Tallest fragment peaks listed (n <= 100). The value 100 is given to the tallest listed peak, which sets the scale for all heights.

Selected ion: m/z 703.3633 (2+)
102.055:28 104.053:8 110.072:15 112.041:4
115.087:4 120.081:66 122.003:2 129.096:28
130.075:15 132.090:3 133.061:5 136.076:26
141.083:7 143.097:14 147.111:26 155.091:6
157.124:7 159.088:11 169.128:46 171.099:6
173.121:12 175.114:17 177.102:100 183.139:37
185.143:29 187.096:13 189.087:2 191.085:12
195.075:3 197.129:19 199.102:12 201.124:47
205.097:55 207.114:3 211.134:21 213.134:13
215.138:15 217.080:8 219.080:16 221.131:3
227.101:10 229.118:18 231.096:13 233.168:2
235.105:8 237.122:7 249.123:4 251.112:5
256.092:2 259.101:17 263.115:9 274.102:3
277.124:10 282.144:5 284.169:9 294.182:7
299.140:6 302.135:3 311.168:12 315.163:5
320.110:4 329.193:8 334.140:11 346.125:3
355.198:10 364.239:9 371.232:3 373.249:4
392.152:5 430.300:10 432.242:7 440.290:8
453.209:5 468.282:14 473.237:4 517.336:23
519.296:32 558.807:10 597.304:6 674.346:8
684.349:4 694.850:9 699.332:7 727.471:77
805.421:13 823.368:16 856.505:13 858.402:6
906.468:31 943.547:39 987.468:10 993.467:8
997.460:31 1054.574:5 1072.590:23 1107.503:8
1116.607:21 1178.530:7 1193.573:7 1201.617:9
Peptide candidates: {"GFEESEPISGILK": 0.99}
Modifications: none | Error: -1.1 ppm | Backbone bonds with an ion: 8 of 12 | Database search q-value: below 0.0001 | Order not fixed by the main ion series: G1-F2, P7-I8, G10-L12
Matched peaks: 147.111: y1, 430.300: y4, 517.336: y5, 727.471: y7, 364.239: y7 2+, 856.505: y8, 943.547: y9, 1072.590: y10, 1201.617: y11, 205.097: b2, 334.140: b3, 1054.574: y10-H2O, 177.102: a2, 694.850: precursor-NH3 2+, 346.125: internal-EES, 355.198: internal-PISG, 371.232: internal-ISGI, 468.282: internal-PISGI, 102.055: E immonium, 120.081: F immonium

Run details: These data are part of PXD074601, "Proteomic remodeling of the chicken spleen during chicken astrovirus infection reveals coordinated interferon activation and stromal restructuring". Sample from Gallus gallus. Sample details: strain: specific-pathogen-free White Leghorn; material: spleen; time: 4 days post-infection. The enzyme used for digestion was trypsin. For these measurements the instrument was Q Exactive.